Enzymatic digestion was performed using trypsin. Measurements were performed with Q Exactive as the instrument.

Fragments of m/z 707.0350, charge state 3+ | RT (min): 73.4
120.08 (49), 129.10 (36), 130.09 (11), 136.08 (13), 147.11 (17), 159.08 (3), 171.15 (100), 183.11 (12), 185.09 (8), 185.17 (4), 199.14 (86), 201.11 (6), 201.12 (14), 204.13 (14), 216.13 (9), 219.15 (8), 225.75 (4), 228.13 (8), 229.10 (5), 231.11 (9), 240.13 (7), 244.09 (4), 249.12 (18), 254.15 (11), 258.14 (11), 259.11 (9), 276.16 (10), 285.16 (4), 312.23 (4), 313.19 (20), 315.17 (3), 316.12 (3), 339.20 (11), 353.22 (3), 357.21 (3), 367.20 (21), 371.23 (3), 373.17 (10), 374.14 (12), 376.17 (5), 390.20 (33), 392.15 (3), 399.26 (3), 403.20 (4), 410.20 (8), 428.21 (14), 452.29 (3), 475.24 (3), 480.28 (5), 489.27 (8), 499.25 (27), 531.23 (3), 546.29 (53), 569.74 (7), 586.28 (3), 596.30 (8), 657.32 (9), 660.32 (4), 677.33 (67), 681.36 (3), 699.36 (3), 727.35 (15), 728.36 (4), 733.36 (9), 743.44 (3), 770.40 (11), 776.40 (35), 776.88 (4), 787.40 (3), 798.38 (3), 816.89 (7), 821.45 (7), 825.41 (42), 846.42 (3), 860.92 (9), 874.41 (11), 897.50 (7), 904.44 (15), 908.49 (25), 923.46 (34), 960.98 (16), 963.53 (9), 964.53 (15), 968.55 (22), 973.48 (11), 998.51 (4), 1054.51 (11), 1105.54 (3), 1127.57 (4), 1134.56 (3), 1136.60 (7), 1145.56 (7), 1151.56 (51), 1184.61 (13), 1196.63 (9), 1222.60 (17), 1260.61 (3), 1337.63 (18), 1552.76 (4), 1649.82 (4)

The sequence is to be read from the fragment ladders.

The uncharged mass of the precursor at m/z 707.0350 (3+) is 2118.083 Da.

y series, read from the C-terminus, starting from water plus a proton (19.018):
y1 147.11: +128.09 = K
y2 276.16: +129.05 = E
y3 390.20: +114.04 = N
y4 489.27: +99.07 = V
y5 546.29: +57.02 = G
y6 677.33: +131.04 = M
y7 776.40: +99.07 = V
y8 923.46: +147.06 = F
y9 1054.51: +131.05 = M
y10 1151.56: +97.05 = P
y11 1222.60: +71.04 = A
y12 1337.63: +115.03 = D
y14 1552.76: +215.13 = a gap that could be K + S
y15 1649.82: +97.06 = P
Remaining mass between the last y ion and MH+: 469.27 = an unresolved gap

Starting from a proton (1.007), the b series reads from the N-terminus:
b2 199.14: +198.13 = a gap consistent with V + V
b3 312.23: +113.09 = L/I
b4 399.26: +87.03 = S
b(n) 897.50: +498.24 = an unresolved gap
b(n) 968.55: +71.05 = A
b(n) 1196.63: +228.08 = a gap that could be M + P, or N + N

The complement of y 1649.82 lies 71.02 from b 399.26: A

That gives {198.13}LSAP{215.13}DAPMFVMGVNEK; these steps do not settle the rest. Leu and Ile weigh the same, so both are written L.

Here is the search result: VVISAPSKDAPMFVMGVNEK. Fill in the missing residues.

198.13 Da is VV, whose residues add up to 198.137.
215.13 Da is SK, whose residues add up to 215.127.
Calculated mass 2118.085 Da; observed 2118.083 Da.

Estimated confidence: 0.99
What each peak is:
| m/z | ion |
|---|---|
| 120.08 | immonium F |
| 129.10 | y1-H2O |
| 130.09 | y1-NH3 |
| 147.11 | y1 |
| 159.08 | SA internal |
| 171.15 | a2 |
| 183.11 | IS-H2O internal |
| 185.09 | PS internal |
| 199.14 | b2 |
| 201.11 | PM-CO internal |
| 201.12 | IS internal |
| 216.13 | SK internal |
| 229.10 | PM internal |
| 244.09 | NE internal |
| 258.14 | y2-H2O |
| 276.16 | y2 |
| 312.23 | b3 |
| 313.19 | PSK internal |
| 315.17 | KDA internal |
| 371.23 | VISA internal |
| 373.17 | y3-NH3 |
| 376.17 | PMF internal |
| 390.20 | y3 |
| 399.26 | b4 |
| 428.21 | PSKD internal |
| 452.29 | b5-H2O |
| 475.24 | PMFV internal |
| 489.27 | y4 |
| 499.25 | PSKDA internal |
| 546.29 | y5 |
| 596.30 | PSKDAP internal |
| 660.32 | y12-H2O²⁺ |
| 677.33 | y6 |
| 733.36 | y13²⁺ |
| 776.40 | y7 |
| 776.88 | y14²⁺ |
| 816.89 | y15-NH3²⁺ |
| 825.41 | y15²⁺ |
| 860.92 | y16²⁺ |
| 897.50 | b9 |
| 904.44 | y17²⁺ |
| 923.46 | y8 |
| 960.98 | y18²⁺ |
| 968.55 | b10 |
| 1054.51 | y9 |
| 1151.56 | y10 |
| 1196.63 | b12 |
| 1222.60 | y11 |
| 1337.63 | y12 |
| 1552.76 | y14 |
| 1649.82 | y15 |